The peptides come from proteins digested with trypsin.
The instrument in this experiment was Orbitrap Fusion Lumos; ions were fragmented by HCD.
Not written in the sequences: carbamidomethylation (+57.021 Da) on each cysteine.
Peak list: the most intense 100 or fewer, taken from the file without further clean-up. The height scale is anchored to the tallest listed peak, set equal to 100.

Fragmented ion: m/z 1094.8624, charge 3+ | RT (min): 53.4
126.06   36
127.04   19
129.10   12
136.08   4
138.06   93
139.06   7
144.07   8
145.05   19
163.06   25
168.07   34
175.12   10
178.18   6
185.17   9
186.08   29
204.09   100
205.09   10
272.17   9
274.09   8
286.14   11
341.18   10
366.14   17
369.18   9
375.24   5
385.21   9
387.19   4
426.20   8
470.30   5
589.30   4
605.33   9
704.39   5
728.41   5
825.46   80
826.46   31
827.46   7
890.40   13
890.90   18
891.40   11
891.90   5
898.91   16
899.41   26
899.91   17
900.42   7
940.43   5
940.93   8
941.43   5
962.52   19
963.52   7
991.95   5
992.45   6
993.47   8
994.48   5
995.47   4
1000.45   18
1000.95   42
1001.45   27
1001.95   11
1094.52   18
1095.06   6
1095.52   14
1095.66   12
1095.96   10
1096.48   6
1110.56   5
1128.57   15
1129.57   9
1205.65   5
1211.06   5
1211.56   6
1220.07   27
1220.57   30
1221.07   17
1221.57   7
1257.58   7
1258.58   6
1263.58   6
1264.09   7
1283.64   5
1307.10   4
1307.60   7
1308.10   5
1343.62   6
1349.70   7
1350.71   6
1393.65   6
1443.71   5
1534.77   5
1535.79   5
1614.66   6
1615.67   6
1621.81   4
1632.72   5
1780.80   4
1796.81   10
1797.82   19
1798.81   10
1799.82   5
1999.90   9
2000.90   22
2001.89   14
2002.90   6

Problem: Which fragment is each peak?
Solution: 175.12 (y1 +R); 272.17 (y2 +P); 728.41 (y8); 825.46 (y9 +P); 962.52 (y10 +H); 1205.65 (y13 +GSV); 1349.70 (y15 +GS); 1534.77 (y18 +GGA); 1621.81 (y19 +S); 1220.07 (y29^2); 1263.58 (y30^2 +S); 1307.10 (y31^2 +S); 385.21 (b4); 1211.06 (y29-H2O^2); 185.17 (a2); 286.14 (internal-LDG); 387.19 (internal-DGLT); 826.46 (y9 M+1); 827.46 (y9 M+2); 963.52 (y10 M+1); 1211.56 (y29-H2O^2 M+1); 1220.57 (y29^2 M+1); 1221.07 (y29^2 M+2); 1221.57 (y29^2 M+3); 1264.09 (y30^2 M+1); 1307.60 (y31^2 M+1); 1308.10 (y31^2 M+2); 1350.71 (y15 M+1); 1535.79 (y18 M+1)

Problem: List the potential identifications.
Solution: VLDGLTASSPGSGSSSGSNSGGAGSGSVHPGGTAGLPR (very strong)

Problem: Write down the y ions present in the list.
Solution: y1, y2, y8, y9, y10, y13, y15, y18, y19, y29, y30 and y31.